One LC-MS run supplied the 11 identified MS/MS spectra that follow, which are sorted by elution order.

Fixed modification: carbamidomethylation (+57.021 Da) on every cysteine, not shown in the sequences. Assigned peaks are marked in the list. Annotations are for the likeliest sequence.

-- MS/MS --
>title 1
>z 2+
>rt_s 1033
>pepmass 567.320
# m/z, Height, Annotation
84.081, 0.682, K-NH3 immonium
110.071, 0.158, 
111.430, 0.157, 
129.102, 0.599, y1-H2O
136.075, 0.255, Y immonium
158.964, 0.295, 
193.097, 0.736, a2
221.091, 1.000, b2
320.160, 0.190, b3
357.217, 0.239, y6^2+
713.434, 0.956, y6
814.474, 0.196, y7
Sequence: GYVTPVKNQK, fairly confident, 90%
Mods: none | Calculated mass: 1132.6241 Da | Observed mass: 1132.625 Da

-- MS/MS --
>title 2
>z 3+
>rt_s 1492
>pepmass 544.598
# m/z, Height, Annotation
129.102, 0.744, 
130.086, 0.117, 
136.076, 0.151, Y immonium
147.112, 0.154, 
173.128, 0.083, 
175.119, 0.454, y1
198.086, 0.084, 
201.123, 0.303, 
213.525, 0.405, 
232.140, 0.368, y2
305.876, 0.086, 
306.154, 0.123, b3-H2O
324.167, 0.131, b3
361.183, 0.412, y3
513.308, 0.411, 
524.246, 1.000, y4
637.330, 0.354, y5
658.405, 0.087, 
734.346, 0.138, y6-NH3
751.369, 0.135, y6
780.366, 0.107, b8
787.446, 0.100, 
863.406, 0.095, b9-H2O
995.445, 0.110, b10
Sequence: VSHPTSGNTNIYEGR, confident, 99%
Mods: none | Calculated mass: 1630.7699 Da | Observed mass: 1630.772 Da

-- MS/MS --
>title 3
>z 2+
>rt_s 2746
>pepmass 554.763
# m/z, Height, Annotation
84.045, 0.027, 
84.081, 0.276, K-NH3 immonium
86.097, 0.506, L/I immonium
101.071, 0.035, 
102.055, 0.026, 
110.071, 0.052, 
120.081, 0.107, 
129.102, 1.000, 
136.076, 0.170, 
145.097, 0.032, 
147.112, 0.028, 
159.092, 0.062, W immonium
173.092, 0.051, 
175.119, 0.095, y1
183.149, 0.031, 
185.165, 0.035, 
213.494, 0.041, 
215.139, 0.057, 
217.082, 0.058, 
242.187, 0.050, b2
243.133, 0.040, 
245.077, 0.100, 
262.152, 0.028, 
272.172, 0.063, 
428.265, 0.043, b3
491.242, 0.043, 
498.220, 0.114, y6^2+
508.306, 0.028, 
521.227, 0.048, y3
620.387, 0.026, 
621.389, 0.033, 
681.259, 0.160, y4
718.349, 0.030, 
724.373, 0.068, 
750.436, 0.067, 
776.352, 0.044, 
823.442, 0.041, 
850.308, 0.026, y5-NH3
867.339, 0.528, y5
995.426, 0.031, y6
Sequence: IKWCCWR, confident, 98%
Mods: only the fixed ones | Calculated mass: 1107.5106 Da | Observed mass: 1107.511 Da

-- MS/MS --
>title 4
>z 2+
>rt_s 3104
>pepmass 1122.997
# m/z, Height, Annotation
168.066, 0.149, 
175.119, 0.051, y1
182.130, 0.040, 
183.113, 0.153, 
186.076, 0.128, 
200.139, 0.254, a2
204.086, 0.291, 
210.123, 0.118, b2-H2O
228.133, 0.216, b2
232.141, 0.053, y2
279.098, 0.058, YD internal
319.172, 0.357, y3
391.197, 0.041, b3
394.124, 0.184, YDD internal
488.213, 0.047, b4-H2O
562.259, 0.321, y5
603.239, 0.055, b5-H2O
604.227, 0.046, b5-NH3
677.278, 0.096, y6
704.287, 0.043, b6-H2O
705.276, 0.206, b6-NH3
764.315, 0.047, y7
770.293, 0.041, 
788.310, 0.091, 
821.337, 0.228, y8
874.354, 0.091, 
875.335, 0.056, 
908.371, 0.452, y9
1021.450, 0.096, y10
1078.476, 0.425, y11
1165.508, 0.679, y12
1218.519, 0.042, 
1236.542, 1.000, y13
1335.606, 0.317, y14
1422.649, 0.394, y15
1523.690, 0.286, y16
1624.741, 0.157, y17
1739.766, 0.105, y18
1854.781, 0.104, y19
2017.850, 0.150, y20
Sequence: QVYDDTTSVASGLSGSDQDSGR, confident, 99%
Mods: none | Calculated mass: 2243.9778 Da | Observed mass: 2243.979 Da

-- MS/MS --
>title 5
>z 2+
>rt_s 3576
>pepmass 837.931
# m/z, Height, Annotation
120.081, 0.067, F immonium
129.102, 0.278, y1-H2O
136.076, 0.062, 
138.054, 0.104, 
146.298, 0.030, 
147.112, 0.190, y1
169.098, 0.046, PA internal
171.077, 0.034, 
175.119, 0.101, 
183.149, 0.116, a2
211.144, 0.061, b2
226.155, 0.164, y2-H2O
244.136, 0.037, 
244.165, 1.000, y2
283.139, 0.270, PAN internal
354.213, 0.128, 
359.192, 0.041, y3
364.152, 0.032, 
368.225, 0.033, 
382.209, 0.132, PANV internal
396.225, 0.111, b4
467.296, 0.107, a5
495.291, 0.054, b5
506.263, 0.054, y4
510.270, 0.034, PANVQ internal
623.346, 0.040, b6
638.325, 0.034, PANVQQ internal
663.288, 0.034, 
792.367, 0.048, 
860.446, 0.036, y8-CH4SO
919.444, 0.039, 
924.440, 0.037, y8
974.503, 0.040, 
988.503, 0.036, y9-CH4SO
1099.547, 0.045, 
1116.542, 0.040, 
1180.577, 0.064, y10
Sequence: IPANVQQGM[Oxidation]TLFDPK, confident, 99%
Mods: oxidation on M9 | Calculated mass: 1673.8447 Da | Observed mass: 1673.847 Da

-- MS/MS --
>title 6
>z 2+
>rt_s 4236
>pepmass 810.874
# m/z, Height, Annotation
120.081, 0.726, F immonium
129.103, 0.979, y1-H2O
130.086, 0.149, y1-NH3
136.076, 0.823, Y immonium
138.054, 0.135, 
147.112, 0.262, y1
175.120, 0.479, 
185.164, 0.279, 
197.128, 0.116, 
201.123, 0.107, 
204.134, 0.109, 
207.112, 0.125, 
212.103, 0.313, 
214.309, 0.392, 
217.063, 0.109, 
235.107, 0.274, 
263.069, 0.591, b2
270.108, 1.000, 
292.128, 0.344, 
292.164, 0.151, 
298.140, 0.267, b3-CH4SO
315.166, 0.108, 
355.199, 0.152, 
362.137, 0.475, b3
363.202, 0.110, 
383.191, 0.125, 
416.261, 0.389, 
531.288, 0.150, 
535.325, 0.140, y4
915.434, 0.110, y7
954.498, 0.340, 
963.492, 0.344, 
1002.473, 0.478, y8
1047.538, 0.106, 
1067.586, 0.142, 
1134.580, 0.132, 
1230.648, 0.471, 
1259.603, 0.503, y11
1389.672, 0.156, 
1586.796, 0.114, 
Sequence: M[Oxidation]DVGSLSCGYFQIK, fairly confident, 90%
Mods: oxidation on M1 | Calculated mass: 1619.7324 Da | Observed mass: 1619.733 Da

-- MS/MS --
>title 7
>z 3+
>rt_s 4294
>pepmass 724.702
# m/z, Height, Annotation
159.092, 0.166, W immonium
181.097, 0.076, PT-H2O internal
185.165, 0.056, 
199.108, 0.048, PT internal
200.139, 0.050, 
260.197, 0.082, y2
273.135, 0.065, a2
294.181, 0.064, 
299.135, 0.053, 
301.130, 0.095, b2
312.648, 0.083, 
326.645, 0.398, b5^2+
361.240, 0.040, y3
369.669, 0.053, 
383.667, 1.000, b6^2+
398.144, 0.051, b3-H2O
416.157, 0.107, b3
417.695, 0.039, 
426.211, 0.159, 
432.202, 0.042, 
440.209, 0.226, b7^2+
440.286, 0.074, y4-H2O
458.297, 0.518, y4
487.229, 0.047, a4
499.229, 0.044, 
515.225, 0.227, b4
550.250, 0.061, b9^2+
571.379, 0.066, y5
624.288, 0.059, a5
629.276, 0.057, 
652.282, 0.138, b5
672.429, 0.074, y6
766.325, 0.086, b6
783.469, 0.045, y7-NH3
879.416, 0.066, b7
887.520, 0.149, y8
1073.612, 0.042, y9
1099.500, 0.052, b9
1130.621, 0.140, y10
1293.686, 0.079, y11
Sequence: HYDVHNLYGWSQTLPTLK, confident, 99%
Mods: none | Calculated mass: 2171.0800 Da | Observed mass: 2171.084 Da

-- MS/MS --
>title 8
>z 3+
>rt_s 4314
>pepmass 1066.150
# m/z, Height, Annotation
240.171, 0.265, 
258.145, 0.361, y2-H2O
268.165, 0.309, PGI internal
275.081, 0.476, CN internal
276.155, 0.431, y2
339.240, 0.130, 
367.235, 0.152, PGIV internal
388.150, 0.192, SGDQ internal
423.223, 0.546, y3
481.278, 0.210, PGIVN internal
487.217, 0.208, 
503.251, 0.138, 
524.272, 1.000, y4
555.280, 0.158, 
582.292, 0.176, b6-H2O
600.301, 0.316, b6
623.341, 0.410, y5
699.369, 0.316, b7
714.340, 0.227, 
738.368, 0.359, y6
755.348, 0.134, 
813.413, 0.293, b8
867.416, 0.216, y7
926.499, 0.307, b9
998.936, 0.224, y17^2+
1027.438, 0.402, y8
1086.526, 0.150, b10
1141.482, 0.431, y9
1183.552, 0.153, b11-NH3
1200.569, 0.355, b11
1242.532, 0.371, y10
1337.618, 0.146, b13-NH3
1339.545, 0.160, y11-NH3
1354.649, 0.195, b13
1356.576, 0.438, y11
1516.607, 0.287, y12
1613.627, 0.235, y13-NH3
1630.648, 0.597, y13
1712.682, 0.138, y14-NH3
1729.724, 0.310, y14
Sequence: VLSGDQVNLCNPGIVNCNTNCEDVTFEK, confident, 99%
Mods: only the fixed ones | Calculated mass: 3195.4271 Da | Observed mass: 3195.428 Da

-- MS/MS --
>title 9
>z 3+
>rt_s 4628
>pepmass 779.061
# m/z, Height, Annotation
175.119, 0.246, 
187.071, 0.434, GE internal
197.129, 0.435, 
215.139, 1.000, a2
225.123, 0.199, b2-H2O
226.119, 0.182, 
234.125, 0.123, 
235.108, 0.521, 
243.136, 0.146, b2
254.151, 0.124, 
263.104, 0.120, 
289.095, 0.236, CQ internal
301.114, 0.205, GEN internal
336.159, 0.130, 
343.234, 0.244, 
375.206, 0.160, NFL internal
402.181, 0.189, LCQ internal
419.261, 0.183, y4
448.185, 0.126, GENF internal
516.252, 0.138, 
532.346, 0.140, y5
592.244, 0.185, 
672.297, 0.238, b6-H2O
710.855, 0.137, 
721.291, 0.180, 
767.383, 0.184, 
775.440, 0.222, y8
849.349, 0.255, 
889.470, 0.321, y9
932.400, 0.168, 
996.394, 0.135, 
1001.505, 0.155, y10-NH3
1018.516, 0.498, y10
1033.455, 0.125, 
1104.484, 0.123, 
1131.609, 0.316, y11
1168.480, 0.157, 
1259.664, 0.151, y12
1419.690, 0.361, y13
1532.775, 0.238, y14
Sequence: EIGENFLLCQIENGGELGSKK, confident, 99%
Mods: only the fixed ones | Calculated mass: 2334.1526 Da | Observed mass: 2334.161 Da

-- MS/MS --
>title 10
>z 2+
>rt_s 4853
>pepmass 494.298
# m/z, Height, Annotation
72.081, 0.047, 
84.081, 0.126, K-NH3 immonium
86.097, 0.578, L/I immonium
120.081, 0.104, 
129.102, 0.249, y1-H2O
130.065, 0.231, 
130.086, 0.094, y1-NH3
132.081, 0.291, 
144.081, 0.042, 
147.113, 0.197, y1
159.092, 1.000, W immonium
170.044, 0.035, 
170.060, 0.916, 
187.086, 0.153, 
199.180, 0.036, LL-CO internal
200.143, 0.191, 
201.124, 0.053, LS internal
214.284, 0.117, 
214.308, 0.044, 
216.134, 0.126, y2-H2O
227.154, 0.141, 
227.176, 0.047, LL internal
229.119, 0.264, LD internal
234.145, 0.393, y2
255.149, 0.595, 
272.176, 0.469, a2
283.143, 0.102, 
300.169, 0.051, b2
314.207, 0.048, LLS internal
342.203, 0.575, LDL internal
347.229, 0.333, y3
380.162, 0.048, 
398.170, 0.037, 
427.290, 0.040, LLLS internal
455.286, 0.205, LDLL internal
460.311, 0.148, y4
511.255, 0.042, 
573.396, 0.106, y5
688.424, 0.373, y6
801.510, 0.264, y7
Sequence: WLDLLLSK, confident, 99%
Mods: none | Calculated mass: 986.5801 Da | Observed mass: 986.581 Da

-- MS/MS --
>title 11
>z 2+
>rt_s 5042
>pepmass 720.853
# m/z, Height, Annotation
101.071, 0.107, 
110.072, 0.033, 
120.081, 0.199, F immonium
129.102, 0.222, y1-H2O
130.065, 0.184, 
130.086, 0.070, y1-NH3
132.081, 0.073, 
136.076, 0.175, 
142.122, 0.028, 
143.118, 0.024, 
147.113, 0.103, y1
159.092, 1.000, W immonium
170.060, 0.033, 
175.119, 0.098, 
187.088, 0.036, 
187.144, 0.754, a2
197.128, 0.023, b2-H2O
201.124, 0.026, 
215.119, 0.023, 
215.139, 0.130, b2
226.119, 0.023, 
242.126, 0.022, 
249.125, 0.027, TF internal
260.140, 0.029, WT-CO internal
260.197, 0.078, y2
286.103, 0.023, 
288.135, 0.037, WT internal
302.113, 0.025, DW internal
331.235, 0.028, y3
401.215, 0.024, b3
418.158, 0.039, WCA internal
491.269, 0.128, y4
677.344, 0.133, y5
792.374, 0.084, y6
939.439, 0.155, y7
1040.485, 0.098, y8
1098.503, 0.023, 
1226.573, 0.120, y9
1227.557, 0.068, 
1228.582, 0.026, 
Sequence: TIWTFDWCALK, confident, 99%
Mods: only the fixed ones | Calculated mass: 1439.6908 Da | Observed mass: 1439.691 Da

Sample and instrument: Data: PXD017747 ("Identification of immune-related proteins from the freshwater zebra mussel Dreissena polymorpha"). The sample was obtained from Dreissena polymorpha. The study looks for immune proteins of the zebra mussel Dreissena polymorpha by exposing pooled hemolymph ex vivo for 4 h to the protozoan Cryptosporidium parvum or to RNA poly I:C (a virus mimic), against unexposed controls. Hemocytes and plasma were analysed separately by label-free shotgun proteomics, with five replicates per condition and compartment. For digestion, trypsin was used. Note that the instrument was Q Exactive HF.